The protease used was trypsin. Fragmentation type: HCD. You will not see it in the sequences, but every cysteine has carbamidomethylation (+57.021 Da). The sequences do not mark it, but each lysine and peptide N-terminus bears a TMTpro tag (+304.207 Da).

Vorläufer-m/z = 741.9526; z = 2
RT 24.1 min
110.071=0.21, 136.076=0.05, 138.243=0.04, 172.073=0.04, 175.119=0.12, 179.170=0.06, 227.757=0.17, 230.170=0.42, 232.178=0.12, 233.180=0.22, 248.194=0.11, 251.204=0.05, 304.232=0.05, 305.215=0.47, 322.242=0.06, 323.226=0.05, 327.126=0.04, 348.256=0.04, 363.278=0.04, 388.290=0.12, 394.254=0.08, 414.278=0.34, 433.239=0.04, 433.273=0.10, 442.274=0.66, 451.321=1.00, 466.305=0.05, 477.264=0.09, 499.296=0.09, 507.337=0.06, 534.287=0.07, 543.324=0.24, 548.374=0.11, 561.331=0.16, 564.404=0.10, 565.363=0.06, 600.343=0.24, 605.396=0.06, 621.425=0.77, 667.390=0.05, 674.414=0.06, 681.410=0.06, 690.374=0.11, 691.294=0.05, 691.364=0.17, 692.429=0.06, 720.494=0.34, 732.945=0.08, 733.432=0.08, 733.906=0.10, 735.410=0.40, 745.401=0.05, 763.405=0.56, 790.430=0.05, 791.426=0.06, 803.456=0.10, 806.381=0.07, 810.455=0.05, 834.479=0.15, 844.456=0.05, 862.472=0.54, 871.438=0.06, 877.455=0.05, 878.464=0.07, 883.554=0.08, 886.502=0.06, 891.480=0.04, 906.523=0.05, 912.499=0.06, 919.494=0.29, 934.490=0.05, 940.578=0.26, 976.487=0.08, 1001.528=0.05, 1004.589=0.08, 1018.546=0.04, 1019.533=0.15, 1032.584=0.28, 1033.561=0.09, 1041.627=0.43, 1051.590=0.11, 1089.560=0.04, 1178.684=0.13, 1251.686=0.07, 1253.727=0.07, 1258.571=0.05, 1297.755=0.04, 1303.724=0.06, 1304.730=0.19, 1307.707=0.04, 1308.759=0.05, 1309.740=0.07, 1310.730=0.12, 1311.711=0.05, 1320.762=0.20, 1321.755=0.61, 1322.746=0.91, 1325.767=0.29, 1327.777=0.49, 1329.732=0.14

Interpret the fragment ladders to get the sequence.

The precursor sits at m/z 741.9526 with charge 2+, so the neutral mass is 1481.891 Da.

y ladder as read from the C-terminus, with water plus a proton (19.018) as the base:
y1 451.321: +432.303 = K(+304.21)
y2 564.404: +113.083 = L/I
y3 621.425: +57.021 = G
y4 720.494: +99.069 = V
y5 883.554: +163.060 = Y
y6 940.578: +57.024 = G
y7 1041.627: +101.049 = T
Subtracting the last y ion from MH+: 441.27 = H with the terminal +304.21

In the b series, reading runs from the N-terminus and begins at a proton (1.007):
b1 442.274: +441.267 = H with the terminal +304.21
b2 543.324: +101.050 = T
b3 600.343: +57.019 = G
b4 763.405: +163.062 = Y
b5 862.472: +99.067 = V
b6 919.494: +57.022 = G
b7 1032.584: +113.090 = L/I
From the last b ion to the whole peptide (MH+ - H2O): 432.30 = K(+304.21)

The peptide comes out as HTGYVGLK, calculated mass 1481.885 Da. The ladders do not distinguish L from I.

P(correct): 99%
Ion assignments: y1 (451.321); y2 (564.404); y3 (621.425); y4 (720.494); y5 (883.554); y6 (940.578); y7 (1041.627); b1 (442.274); b2 (543.324); b3 (600.343); b4 (763.405); b5 (862.472); b6 (919.494); b7 (1032.584); b4-18 (745.401); b5-18 (844.456); a1 (414.278); a4 (735.410); a5 (834.479); a7 (1004.589); p-18(2+) (732.945); p-17(2+) (733.432); Imm-H (110.071); Imm-Y (136.076); cleaved tag (305.215)